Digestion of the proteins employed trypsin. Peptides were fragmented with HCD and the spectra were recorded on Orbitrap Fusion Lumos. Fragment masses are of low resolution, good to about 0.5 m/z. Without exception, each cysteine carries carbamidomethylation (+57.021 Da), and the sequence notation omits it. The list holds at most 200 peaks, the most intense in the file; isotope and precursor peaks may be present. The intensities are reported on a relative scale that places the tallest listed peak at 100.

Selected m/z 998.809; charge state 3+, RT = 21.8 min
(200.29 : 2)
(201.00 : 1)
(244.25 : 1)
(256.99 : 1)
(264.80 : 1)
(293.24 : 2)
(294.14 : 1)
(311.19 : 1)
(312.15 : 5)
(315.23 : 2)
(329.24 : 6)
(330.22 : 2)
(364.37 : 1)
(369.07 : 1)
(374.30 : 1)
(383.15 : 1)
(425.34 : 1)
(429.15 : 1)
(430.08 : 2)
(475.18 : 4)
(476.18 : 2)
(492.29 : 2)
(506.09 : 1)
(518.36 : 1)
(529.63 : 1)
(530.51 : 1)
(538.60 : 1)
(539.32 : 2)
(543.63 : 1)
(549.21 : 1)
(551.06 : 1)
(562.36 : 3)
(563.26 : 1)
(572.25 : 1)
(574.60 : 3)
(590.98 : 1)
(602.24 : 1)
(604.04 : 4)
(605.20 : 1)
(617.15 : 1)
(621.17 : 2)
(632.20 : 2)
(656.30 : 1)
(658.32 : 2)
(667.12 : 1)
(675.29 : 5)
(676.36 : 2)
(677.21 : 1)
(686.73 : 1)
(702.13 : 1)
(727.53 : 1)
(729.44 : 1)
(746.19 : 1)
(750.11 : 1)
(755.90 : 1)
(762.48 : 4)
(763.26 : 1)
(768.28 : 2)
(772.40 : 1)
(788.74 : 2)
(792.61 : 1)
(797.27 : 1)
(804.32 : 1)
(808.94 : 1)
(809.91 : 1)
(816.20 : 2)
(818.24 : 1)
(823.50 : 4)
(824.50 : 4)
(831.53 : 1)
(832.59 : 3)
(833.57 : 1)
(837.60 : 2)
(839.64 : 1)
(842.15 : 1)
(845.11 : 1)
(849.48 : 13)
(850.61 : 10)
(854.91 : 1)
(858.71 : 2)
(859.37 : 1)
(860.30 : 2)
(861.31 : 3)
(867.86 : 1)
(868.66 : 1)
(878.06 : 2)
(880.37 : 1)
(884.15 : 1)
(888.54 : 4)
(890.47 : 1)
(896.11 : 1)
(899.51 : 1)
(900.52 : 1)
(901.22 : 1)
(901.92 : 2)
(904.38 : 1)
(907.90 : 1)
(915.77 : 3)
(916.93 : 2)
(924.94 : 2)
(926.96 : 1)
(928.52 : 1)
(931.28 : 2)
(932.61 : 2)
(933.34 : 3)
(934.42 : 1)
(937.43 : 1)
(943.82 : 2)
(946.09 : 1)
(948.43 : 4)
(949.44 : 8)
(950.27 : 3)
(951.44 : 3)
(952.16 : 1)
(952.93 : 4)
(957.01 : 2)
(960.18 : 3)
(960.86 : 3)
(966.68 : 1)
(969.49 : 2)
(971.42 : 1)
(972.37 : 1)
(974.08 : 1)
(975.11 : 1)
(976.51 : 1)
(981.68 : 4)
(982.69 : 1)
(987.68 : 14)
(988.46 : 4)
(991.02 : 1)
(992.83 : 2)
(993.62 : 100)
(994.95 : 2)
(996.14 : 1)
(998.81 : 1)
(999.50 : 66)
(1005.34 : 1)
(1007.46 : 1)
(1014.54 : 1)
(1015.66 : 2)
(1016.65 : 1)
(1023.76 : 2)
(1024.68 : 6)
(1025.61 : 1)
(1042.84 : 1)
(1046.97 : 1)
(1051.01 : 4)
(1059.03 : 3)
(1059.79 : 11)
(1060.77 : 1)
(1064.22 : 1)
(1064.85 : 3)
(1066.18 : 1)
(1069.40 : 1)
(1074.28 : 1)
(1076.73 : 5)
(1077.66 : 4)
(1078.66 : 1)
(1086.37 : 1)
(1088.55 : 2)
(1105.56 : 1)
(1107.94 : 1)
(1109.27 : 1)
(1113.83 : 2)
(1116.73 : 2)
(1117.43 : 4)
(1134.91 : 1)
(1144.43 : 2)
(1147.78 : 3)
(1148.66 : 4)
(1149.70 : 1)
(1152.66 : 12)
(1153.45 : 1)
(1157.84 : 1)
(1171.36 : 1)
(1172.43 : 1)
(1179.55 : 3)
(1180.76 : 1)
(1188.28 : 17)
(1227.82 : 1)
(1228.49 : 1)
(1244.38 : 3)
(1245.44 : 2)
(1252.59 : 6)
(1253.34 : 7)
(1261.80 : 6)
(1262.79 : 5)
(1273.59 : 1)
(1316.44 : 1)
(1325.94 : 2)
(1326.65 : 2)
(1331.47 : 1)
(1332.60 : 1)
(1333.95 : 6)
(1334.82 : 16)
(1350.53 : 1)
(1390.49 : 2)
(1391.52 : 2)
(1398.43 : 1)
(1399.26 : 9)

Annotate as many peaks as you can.
y5+ 562.36
y7+ 762.48
y8+ 849.48
y10+ 1076.73
y11+ 1147.78
y12+ 1261.80
y20++ 1059.03
y21++ 1116.73
y25++ 1333.95
b3+ 329.24
b9+ 949.44
b18++ 960.18
b3-NH3+ 312.15
b8-H2O+ 860.30
y5+ isotope 563.26
b9+ isotope 950.27
y10+ isotope 1077.66
y12+ isotope 1262.79

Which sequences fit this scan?
1) QAEYEAADARDQANEANAQVSSLTSAKR (99%)

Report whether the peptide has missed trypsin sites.
Missed cleavages: 2; C-terminal to R10 and K27.